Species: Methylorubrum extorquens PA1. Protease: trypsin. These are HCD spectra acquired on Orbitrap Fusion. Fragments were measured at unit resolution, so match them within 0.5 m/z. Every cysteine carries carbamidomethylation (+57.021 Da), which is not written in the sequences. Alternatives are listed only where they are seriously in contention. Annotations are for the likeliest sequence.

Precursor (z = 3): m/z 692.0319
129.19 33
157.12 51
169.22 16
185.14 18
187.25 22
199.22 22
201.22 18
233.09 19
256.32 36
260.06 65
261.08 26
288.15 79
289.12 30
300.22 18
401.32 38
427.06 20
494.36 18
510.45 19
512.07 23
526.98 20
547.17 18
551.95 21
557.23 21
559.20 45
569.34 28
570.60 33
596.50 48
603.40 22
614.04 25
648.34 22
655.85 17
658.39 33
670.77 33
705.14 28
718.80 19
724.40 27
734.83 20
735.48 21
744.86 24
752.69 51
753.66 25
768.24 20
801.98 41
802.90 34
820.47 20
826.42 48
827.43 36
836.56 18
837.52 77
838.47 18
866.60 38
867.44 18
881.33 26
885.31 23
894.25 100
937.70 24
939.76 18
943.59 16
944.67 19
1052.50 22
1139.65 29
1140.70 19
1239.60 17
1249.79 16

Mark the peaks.
569.34 y5 | 826.42 y7 +EQ | 1052.50 y9 +LL | 526.98 y9++ | 1139.65 y10 +S | 570.60 y10++ | 752.69 y14++ | 801.98 y15++ +V | 837.52 y16++ +A | 894.25 y17++ +L | 596.50 y17+++ | 658.39 y18+++ +W | 288.15 b2 +TW | 401.32 b3 +L | 836.56 b8 | 512.07 b10++ +VS | 157.12 y1-H2O | 494.36 y4-H2O | 260.06 a2 | 1140.70 y10 M+1

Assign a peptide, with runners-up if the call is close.
  TWLAVGHAVSLLEQGHAER 99%

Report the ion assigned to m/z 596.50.
Assignment for m/z 596.50: y17+++, i.e. the last 17 residues (LAVGHAVSLLEQGHAER), charge 3+.

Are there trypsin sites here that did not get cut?
It has none.

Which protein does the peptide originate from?
PhoH-like protein (BK022_10505, A0A1S1P159), residues 175 to 193 (shared; other genes: 2).

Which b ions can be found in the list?
b2, b3, b8 and b10.